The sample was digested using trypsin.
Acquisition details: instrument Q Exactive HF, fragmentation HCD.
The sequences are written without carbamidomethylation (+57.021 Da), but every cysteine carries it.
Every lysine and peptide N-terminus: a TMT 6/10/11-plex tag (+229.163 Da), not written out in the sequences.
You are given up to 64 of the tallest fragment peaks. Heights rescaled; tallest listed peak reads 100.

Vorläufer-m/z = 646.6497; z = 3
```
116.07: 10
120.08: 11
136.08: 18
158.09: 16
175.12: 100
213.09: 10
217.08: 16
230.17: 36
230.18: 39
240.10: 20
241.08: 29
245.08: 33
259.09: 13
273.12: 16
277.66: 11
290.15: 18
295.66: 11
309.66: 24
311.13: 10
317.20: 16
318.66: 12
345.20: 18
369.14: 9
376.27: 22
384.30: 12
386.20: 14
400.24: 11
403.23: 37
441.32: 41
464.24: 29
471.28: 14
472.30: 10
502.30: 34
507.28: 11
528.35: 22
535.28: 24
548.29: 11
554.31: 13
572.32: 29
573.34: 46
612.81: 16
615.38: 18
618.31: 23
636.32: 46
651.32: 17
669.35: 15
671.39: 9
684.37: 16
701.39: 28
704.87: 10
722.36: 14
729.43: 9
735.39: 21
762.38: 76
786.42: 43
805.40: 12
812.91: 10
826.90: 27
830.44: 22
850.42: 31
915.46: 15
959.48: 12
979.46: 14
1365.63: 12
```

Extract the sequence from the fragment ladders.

Precursor m/z 646.6497, charge 3+, neutral mass 1936.927 Da.

y ladder, starting at 19.018 for water plus a proton, read from the C-terminus:
y1 175.12: +156.10 = R
y2 290.15: +115.03 = D
y3 403.23: +113.08 = L/I
y4 502.30: +99.07 = V
y5 573.34: +71.04 = A
y6 701.39: +128.05 = Q
y7 830.44: +129.05 = E
y8 959.48: +129.04 = E
What remains between the final y ion and the whole peptide (MH+)? 978.45 = a gap of unknown composition

b ions read from the N-terminal end; the starting point is a proton (1.007):
b1 317.20: +316.19 = S with the terminal +229.16
b2 464.24: +147.04 = M(+15.99)
b3 535.28: +71.04 = A
b4 636.32: +101.04 = T
b5 735.39: +99.07 = V
b6 850.42: +115.03 = D
b7 979.46: +129.04 = E

SM[Oxidation]ATVDEEEQAVLDR matches; calculated mass 1936.925 Da. The ladders do not distinguish L from I.

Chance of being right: 99%
Peak annotations: 158.09 [y1-17] | 175.12 [y1] | 217.08 [int. DE-28] | 230.17 [cleaved tag] | 241.08 [int. EE-18] | 245.08 [int. DE] | 259.09 [int. EE] | 273.12 [y2-17] | 290.15 [y2] | 317.20 [b1] | 386.20 [y3-17] | 400.24 [b2-64] | 403.23 [y3] | 464.24 [b2] | 471.28 [b3-64] | 502.30 [y4] | 507.28 [a3] | 535.28 [b3] | 572.32 [b4-64] | 573.34 [y5] | 618.31 [b4-18] | 636.32 [b4] | 671.39 [b5-64] | 684.37 [y6-17] | 701.39 [y6] | 735.39 [b5] | 786.42 [b6-64] | 830.44 [y7] | 850.42 [b6] | 915.46 [b7-64] | 959.48 [y8] | 979.46 [b7]